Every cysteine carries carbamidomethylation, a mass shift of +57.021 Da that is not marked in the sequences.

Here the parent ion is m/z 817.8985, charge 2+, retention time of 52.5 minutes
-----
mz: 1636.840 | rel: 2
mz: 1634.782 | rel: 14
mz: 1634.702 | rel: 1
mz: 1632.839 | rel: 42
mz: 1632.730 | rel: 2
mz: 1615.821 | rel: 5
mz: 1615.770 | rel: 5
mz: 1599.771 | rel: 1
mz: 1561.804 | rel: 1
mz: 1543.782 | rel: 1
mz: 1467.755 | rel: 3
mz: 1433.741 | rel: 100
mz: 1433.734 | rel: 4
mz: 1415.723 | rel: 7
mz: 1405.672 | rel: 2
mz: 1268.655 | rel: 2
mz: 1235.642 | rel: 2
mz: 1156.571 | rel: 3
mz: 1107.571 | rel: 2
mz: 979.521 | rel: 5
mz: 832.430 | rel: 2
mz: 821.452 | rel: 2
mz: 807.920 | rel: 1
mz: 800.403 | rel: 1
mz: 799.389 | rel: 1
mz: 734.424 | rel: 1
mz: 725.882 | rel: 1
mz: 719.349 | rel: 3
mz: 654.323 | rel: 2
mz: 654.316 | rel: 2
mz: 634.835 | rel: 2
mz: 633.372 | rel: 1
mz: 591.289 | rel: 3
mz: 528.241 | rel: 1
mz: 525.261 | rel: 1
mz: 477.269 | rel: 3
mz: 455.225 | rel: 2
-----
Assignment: TQQSTQEIQGMIDR
P(correct): 90%
Lower-ranked matches: n/a
Elemental formula: C65H111N21O26S | Precursor error: +5.8 ppm | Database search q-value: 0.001
Annotation:
-----
mz: 1636.840 | rel: 2 | label: ?
mz: 1634.782 | rel: 14 | label: precursor+
mz: 1634.702 | rel: 1 | label: ?
mz: 1632.839 | rel: 42 | label: ?
mz: 1632.730 | rel: 2 | label: ?
mz: 1615.821 | rel: 5 | label: ?
mz: 1615.770 | rel: 5 | label: ?
mz: 1599.771 | rel: 1 | label: ?
mz: 1561.804 | rel: 1 | label: ?
mz: 1543.782 | rel: 1 | label: ?
mz: 1467.755 | rel: 3 | label: ?
mz: 1433.741 | rel: 100 | label: ?
mz: 1433.734 | rel: 4 | label: ?
mz: 1415.723 | rel: 7 | label: ?
mz: 1405.672 | rel: 2 | label: y12+
mz: 1268.655 | rel: 2 | label: ?
mz: 1235.642 | rel: 2 | label: ?
mz: 1156.571 | rel: 3 | label: ?
mz: 1107.571 | rel: 2 | label: ?
mz: 979.521 | rel: 5 | label: ?
mz: 832.430 | rel: 2 | label: y7+
mz: 821.452 | rel: 2 | label: ?
mz: 807.920 | rel: 1 | label: ?
mz: 800.403 | rel: 1 | label: ?
mz: 799.389 | rel: 1 | label: ?
mz: 734.424 | rel: 1 | label: ?
mz: 725.882 | rel: 1 | label: ?
mz: 719.349 | rel: 3 | label: y6+
mz: 654.323 | rel: 2 | label: ?
mz: 654.316 | rel: 2 | label: ?
mz: 634.835 | rel: 2 | label: ?
mz: 633.372 | rel: 1 | label: ?
mz: 591.289 | rel: 3 | label: y5+
mz: 528.241 | rel: 1 | label: b5-H2O+
mz: 525.261 | rel: 1 | label: ?
mz: 477.269 | rel: 3 | label: ?
mz: 455.225 | rel: 2 | label: ?
-----

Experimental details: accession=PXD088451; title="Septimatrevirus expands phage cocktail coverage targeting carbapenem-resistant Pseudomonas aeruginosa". Protease used: trypsin. Data acquired on timsTOF HT.